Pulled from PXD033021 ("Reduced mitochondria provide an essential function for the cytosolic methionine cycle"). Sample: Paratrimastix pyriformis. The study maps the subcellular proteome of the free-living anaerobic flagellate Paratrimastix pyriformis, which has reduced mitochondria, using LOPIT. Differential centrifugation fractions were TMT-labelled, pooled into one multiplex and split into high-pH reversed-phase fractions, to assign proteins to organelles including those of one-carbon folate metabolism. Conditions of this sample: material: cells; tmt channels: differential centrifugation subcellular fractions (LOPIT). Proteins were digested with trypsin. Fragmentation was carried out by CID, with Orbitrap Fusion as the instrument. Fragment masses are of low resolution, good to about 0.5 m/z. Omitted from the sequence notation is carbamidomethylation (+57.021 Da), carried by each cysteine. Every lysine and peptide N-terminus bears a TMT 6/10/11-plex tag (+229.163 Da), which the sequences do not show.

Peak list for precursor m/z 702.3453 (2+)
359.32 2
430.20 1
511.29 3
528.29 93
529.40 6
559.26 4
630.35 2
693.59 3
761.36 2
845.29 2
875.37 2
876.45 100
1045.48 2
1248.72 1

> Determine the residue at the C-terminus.
Arginine [R].

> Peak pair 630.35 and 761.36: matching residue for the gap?
It works out to 131.01, which fits methionine (M) (residue mass 131.04).

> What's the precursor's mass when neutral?
By the relation M = (m/z − 1.00728) × 2, M is 1402.676 Da.

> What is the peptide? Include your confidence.
EAEAMDPQQR (99%)

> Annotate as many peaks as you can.
430.20  b(2)
511.29  y(4)-NH3
528.29  y(4)
529.40  y(4) iso1
559.26  b(3)
630.35  b(4)
693.59  parent-H2O²⁺
761.36  b(5)
876.45  b(6)
1045.48  y(9)

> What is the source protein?
Narbonolide/10-deoxymethynolide synthase PikA1 (PAPYR_8948, A0ABQ8U9J5), residues 13730 to 13739.

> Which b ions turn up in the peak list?
b2, b3, b4, b5 and b6.

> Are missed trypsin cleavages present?
It has none.